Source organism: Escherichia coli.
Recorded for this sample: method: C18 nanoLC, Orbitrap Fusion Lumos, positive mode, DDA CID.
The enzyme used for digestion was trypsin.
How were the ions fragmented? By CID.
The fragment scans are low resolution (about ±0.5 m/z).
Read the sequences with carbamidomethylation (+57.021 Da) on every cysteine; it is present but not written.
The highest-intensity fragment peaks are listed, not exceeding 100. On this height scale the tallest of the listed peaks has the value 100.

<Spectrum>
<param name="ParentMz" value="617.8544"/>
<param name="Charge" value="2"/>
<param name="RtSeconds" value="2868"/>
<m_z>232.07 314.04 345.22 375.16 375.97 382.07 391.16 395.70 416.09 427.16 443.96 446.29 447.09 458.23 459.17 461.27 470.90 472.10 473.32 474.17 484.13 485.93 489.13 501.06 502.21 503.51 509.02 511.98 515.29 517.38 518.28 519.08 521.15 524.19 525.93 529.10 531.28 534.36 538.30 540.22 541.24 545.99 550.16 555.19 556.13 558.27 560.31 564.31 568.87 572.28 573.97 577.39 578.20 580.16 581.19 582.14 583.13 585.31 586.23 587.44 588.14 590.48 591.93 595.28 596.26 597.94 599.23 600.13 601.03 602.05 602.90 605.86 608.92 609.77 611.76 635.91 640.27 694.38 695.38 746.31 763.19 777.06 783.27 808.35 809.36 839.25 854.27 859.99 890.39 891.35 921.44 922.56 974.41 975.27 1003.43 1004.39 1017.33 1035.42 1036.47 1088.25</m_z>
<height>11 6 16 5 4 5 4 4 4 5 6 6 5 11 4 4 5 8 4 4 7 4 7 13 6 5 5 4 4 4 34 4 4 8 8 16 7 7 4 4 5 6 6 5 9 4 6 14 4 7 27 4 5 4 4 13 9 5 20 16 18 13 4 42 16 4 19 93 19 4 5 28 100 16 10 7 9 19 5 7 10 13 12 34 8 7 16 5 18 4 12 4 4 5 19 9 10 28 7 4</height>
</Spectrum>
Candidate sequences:
  AQNLNVHLIGR (0.99)
Protein match: tRNA/tmRNA (uracil-C(5))-methyltransferase (trmA, Q8X723) | Location: 145-155 | Residues whose order the peaks leave open: A1-Q2, G10-R11
Peak assignments: y_2 (232.07) | b_3 (314.04) | y_3 (345.22) | b_4 (427.16) | y_4 (458.23) | y_4 isotope (459.17) | y_9++ (518.28) | b_5-NH3 (524.19) | b_5 (541.24) | y_5-NH3 (578.20) | y_5 (595.28) | y_5 isotope (596.26) | precursor-H2O++ (608.92) | b_6 (640.27) | y_6 (694.38) | y_6 isotope (695.38) | y_7 (808.35) | y_7 isotope (809.36) | b_8 (890.39) | b_8 isotope (891.35) | y_8 (921.44) | y_8 isotope (922.56) | b_9 (1003.43) | b_9 isotope (1004.39) | y_9 (1035.42) | y_9 isotope (1036.47)